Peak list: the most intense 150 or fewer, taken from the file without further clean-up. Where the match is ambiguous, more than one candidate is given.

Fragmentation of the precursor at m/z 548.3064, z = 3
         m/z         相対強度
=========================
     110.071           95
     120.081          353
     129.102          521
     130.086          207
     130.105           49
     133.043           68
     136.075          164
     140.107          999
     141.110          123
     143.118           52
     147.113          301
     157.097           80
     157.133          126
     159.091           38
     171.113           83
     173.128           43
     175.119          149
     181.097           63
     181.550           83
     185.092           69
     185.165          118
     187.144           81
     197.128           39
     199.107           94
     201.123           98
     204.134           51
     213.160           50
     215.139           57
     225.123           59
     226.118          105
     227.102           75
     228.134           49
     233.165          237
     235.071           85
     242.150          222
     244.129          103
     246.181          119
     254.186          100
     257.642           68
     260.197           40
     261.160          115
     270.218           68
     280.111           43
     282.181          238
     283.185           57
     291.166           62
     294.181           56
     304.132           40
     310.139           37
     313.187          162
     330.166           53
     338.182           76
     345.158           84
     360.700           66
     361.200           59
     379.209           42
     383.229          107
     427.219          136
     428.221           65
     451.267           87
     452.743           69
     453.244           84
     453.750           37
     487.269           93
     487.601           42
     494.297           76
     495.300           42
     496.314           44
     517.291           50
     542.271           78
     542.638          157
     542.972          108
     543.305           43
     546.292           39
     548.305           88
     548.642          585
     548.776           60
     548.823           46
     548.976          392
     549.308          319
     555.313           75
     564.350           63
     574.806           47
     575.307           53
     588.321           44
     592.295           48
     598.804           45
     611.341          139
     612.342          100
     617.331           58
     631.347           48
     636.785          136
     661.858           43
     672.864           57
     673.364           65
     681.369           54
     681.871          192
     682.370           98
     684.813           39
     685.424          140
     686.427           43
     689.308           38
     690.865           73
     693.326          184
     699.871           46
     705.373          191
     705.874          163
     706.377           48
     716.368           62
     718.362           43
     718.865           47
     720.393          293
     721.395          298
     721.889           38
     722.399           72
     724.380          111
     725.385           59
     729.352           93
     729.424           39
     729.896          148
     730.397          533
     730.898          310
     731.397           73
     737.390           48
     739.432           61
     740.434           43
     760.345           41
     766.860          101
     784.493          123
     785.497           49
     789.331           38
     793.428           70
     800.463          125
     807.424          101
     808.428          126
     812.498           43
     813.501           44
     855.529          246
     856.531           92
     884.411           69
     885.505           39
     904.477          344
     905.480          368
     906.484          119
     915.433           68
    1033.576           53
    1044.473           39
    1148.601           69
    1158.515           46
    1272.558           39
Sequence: K[Propionyl]PTLDKPSPETFVK
Assignment confidence: strong, 85%
Elemental formula: C76H123N17O23
Calculated monoisotopic mass: 1641.8978 Da
Error: -0.2 ppm
Source protein: Very-long-chain 3-oxoacyl-CoA reductase (HSD17B12, Q53GQ0)
Residues: 244-257
Species: Homo sapiens
Fragment matches: 120.081 [Imm-F], 129.102 [y1-H2O], 130.086 [y1-NH3], 130.105 [y1-H2O isotope], 147.113 [y1], 157.133 [a1], 197.128 [y3++], 246.181 [y2], 254.186 [a2], 282.181 [b2], 283.185 [b2 isotope], 313.187 [int(KPS)], 330.166 [int(TLD)], 360.700 [y6++], 361.200 [y6++ isotope], 383.229 [b3], 427.219 [int(PTLD)], 428.221 [int(PTLD) isotope], 452.743 [y8++], 494.297 [y4], 495.300 [y4 isotope], 496.314 [b4], 548.305 [p+++], 555.313 [int(PTLDK)], 575.307 [b10++], 611.341 [b5], 612.342 [b5 isotope], 681.369 [y12++], 720.393 [y6], 729.896 [y13++], 739.432 [b6], 740.434 [b6 isotope], 807.424 [y7], 904.477 [y8], 905.480 [y8 isotope], 906.484 [y8 2nd isotope]

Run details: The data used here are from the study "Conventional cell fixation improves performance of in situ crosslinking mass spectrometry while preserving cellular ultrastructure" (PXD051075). Species in the dataset: Escherichia coli and Homo sapiens. Recorded for this sample: strain: A549; material: cells; treatment: 4% formaldehyde fixation; dose: 1 mM labeling reagent; time: 30 min labeling; medium: Ham's F-12K with 10% FBS. Enzyme used for proteolysis: trypsin. Fragmentation: HCD; instrument: Orbitrap Eclipse.